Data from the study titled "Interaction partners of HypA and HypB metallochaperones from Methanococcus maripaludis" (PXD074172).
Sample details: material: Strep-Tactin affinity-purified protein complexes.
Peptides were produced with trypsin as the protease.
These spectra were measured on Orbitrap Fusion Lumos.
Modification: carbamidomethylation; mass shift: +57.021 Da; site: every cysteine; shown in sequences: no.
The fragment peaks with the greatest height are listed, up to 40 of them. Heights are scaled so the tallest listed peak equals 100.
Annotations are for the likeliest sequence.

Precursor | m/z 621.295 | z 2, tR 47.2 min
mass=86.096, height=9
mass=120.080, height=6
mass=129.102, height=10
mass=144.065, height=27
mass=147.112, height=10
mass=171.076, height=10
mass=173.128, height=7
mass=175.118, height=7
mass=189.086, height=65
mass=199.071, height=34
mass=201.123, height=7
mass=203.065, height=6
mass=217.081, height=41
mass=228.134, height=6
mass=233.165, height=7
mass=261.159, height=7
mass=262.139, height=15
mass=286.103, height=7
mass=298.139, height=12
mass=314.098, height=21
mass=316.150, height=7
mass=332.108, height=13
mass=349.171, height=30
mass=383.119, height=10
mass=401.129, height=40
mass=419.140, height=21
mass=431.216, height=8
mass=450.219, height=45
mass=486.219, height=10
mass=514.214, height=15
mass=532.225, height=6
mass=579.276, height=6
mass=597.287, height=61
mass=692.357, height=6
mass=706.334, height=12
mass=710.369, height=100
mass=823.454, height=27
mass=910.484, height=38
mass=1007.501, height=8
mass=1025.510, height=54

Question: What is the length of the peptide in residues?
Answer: A total of 11 residues.

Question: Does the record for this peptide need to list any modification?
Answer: Modifications to report: none.

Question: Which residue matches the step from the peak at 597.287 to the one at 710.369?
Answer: They sit 113.082 apart, and that matches leucine or isoleucine (L/I) (residue mass 113.084).

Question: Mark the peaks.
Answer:
147.112	y_1+
262.139	y_2+
349.171	y_3+
450.219	y_4+
597.287	y_5+
710.369	y_6+
823.454	y_7+
910.484	y_8+
1025.510	y_9+
217.081	b_2+
332.108	b_3+
419.140	b_4+
532.225	b_5+
129.102	y_1-H2O+
579.276	y_5-H2O+
692.357	y_6-H2O+
1007.501	y_9-H2O+
199.071	b_2-H2O+
314.098	b_3-H2O+
401.129	b_4-H2O+
514.214	b_5-H2O+
189.086	a_2+
173.128	int(SI-CO)
201.123	int(SI)
203.065	int(DS)
233.165	int(LF-CO)
261.159	int(LF)
298.139	int(DSI-H2O)
316.150	int(DSI)
86.096	immonium L/I
120.080	immonium F

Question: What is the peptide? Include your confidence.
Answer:
  DTDSILFTSDK	99%